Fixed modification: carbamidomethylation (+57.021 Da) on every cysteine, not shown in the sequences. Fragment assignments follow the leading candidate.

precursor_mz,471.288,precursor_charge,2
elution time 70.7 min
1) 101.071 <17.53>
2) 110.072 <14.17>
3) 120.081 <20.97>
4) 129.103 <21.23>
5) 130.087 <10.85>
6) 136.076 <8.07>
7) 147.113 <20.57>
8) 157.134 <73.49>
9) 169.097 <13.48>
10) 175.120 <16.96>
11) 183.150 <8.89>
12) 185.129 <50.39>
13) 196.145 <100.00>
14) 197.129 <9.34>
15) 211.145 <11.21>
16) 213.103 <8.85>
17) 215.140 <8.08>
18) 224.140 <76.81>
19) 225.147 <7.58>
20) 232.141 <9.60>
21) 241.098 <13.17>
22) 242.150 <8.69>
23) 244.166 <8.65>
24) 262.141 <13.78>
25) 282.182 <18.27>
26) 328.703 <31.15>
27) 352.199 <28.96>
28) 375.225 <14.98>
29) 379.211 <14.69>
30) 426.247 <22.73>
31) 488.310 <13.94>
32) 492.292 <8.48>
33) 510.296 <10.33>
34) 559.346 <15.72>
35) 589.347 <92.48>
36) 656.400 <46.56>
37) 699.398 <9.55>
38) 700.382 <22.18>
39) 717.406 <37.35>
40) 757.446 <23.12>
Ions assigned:
* 147.113 = y1 +K
* 262.141 = y2 +D
* 375.225 = y3 +L
* 488.310 = y4 +L
* 559.346 = y5 +A
* 656.400 = y6 +P
* 328.703 = y6++
* 757.446 = y7 +T
* 185.129 = b2 +AL
* 129.103 = y1-H2O
* 130.087 = y1-NH3
* 157.134 = a2
* 282.182 = internal PAL
* 510.296 = internal PALLD
Leading candidate: ALTPALLDK (prob. 0.99)
Theoretical neutral mass: 940.5593 Da | Backbone bonds with an ion: 7 of 8 | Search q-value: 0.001 | Protein: TATA-binding protein interacting (TIP20) domain-containing protein (A0A8R2GDZ6) | Position in protein: 480-488 | Taxon: Bombyx mori | Observed mass: 940.561 Da | Residues the ladder does not order: A1-L2

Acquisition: The material is from Bombyx mori. Conditions of this sample: material: whole animal; time: pupa, day 3 post-pupation; stage: pupa. Digestion: trypsin. Spectra were acquired by HCD fragmentation; the instrument was Orbitrap Exploris 480.